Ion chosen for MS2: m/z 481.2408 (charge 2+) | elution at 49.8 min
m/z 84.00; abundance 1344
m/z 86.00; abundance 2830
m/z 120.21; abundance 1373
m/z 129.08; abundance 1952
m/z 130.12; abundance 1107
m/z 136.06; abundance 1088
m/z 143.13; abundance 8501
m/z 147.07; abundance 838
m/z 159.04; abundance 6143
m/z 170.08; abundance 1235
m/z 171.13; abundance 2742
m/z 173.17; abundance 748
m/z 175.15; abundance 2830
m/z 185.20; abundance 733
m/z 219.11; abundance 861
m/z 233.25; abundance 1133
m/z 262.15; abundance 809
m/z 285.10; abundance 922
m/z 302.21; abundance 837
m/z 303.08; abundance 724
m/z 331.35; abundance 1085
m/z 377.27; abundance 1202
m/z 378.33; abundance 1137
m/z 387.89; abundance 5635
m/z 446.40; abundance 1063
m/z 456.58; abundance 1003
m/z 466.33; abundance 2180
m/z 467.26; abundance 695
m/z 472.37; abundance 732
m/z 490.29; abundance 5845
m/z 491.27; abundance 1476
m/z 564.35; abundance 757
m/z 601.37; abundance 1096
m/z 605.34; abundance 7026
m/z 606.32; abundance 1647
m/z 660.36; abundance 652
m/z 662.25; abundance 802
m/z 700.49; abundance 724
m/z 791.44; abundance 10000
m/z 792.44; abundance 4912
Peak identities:
175.15  y(1) +R
377.27  y(3) +SD
490.29  y(4) +L
605.34  y(5) +D
791.44  y(6) +W
171.13  b(2) +AV
143.13  a(2)
86.00  imm L/I
159.04  imm W
491.27  y(4) isotope
606.32  y(5) isotope
792.44  y(6) isotope
Peptide: AVWDLSDR, firm, 98%
Monoisotopic mass: 960.4665 Da; Matched intensity: 62%; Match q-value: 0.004; Source protein: Uncharacterized protein (TGME49_313480, S8ERD7); Protein's organism: Toxoplasma gondii; Measured neutral mass: 960.467 Da

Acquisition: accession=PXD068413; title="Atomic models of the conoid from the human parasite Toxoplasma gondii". Biological source: Toxoplasma gondii. Cryo-EM structures of the Toxoplasma gondii conoid complexes were determined and conoid proteins identified. Proteomics of isolated conoid preparations (gel-separated, pooled sections) supported protein identification; a single run is deposited. Cleaved with trypsin. MS/MS acquired on Orbitrap Eclipse. Fragment tolerance: 0.5 m/z.